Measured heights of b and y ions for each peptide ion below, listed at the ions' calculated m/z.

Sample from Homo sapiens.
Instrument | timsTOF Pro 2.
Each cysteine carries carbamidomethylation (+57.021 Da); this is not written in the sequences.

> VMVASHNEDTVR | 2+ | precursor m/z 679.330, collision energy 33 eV
330.185 ... 95 = b3
375.235 ... 100 = y3
625.313 ... 50 = b6
733.348 ... 65 = y6
870.406 ... 94 = y7
957.438 ... 63 = y8
983.425 ... 29 = b9
1028.476 ... 62 = y9
1127.544 ... 60 = y10

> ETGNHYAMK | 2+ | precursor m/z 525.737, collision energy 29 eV
231.098 ... 34 = b2
278.153 ... 40 = y2
349.190 ... 38 = y3
402.162 ... 16 = b4
512.254 ... 68 = y4
539.221 ... 43 = b5
649.313 ... 33 = y5
702.284 ... 13 = b6
763.356 ... 27 = y6
773.321 ... 55 = b7
820.377 ... 100 = y7
904.362 ... 33 = b8
921.425 ... 26 = y8

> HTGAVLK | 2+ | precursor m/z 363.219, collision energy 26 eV
239.114 ... 14 = b2
260.197 ... 17 = y2
296.135 ... 14 = b3
359.265 ... 19 = y3
367.172 ... 90 = b4
430.302 ... 5 = y4
466.241 ... 100 = b5
487.324 ... 29 = y5
579.325 ... 26 = b6
588.372 ... 35 = y6

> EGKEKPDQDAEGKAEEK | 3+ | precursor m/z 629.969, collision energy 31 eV
276.155 ... 18 = y2
315.166 ... 16 = b3
331.179 ... 29 = y6^2+
392.695 ... 27 = b7^2+
405.198 ... 13 = y3
431.219 ... 39 = y8^2+
444.209 ... 25 = b4
456.725 ... 17 = b8^2+
476.235 ... 14 = y4
488.733 ... 22 = y9^2+
514.238 ... 20 = b9^2+
549.757 ... 7 = b10^2+
552.762 ... 38 = y10^2+
572.304 ... 11 = b5
604.330 ... 16 = y5
610.276 ... 24 = y11^2+
614.278 ... 54 = b11^2+
642.789 ... 16 = b12^2+
658.802 ... 9 = y12^2+
661.352 ... 55 = y6
706.836 ... 19 = b13^2+
722.849 ... 100 = y13^2+
742.355 ... 15 = b14^2+
784.384 ... 19 = b7
787.371 ... 29 = y14^2+
790.394 ... 39 = y7
806.876 ... 36 = b15^2+
851.418 ... 22 = y15^2+
861.431 ... 29 = y8
871.397 ... 27 = b16^2+
879.929 ... 19 = y16^2+
912.442 ... 3 = b8
976.458 ... 21 = y9
1027.469 ... 15 = b9
1104.517 ... 17 = y10
1227.549 ... 11 = b11
1316.596 ... 13 = y12

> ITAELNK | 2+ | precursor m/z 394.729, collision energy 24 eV
261.156 ... 6 = y2
374.240 ... 14 = y3
415.219 ... 8 = b4
503.282 ... 6 = y4
528.303 ... 6 = b5
574.320 ... 9 = y5
675.367 ... 100 = y6

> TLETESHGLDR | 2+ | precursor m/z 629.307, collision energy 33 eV
344.182 ... 26 = b3
460.251 ... 69 = y4
574.272 ... 35 = b5
597.310 ... 37 = y5
684.342 ... 100 = y6
798.363 ... 50 = b7
813.385 ... 59 = y7
855.384 ... 41 = b8
914.433 ... 66 = y8
1043.475 ... 35 = y9
1083.495 ... 29 = b10

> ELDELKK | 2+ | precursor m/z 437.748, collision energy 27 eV
243.134 ... 15 = b2
275.208 ... 80 = y2
358.161 ... 34 = b3
388.292 ... 38 = y3
487.203 ... 11 = b4
517.334 ... 37 = y4
632.361 ... 100 = y5
728.383 ... 19 = b6
745.445 ... 13 = y6

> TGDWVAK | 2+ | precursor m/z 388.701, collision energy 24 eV
218.150 ... 17 = y2
274.103 ... 6 = b3
317.218 ... 23 = y3
460.183 ... 7 = b4
503.298 ... 47 = y4
559.251 ... 6 = b5
618.325 ... 49 = y5
630.288 ... 12 = b6
675.346 ... 100 = y6

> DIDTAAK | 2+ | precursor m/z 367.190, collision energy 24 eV
218.150 ... 5 = y2
229.118 ... 5 = b2
289.187 ... 7 = y3
344.145 ... 2 = b3
390.235 ... 14 = y4
445.193 ... 4 = b4
505.262 ... 100 = y5
516.230 ... 2 = b5
618.346 ... 4 = y6

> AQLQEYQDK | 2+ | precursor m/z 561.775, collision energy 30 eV
200.103 ... 43 = b2
313.187 ... 24 = b3
441.246 ... 35 = b4
553.262 ... 100 = y4
570.288 ... 18 = b5
682.304 ... 25 = y5
810.363 ... 55 = y6
923.447 ... 84 = y7
976.437 ... 29 = b8

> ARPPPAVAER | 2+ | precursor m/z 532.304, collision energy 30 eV
228.146 ... 50 = b2
304.162 ... 12 = y2
422.251 ... 12 = b4
474.267 ... 22 = y4
545.304 ... 12 = y5
590.341 ... 24 = b6
642.357 ... 20 = y6
689.409 ... 15 = b7
739.410 ... 50 = y7
760.446 ... 9 = b8
836.462 ... 100 = y8
889.489 ... 45 = b9

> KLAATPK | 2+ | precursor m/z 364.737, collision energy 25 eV
244.166 ... 65 = y2
313.223 ... 25 = b3
345.213 ... 22 = y3
384.261 ... 26 = b4
416.250 ... 27 = y4
485.308 ... 47 = b5
487.287 ... 54 = y5
582.361 ... 32 = b6
600.372 ... 100 = y6

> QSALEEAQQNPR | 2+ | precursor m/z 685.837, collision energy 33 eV
216.098 ... 60 = b2
272.172 ... 100 = y2
287.135 ... 32 = b3
386.215 ... 46 = y3
400.219 ... 45 = b4
514.273 ... 32 = y4
529.262 ... 27 = b5
642.332 ... 44 = y5
713.369 ... 43 = y6
729.341 ... 45 = b7
842.411 ... 50 = y7
857.400 ... 30 = b8
971.454 ... 35 = y8
1084.538 ... 18 = y9
1099.501 ... 36 = b10
1155.575 ... 7 = y10
1196.554 ... 15 = b11
1242.607 ... 8 = y11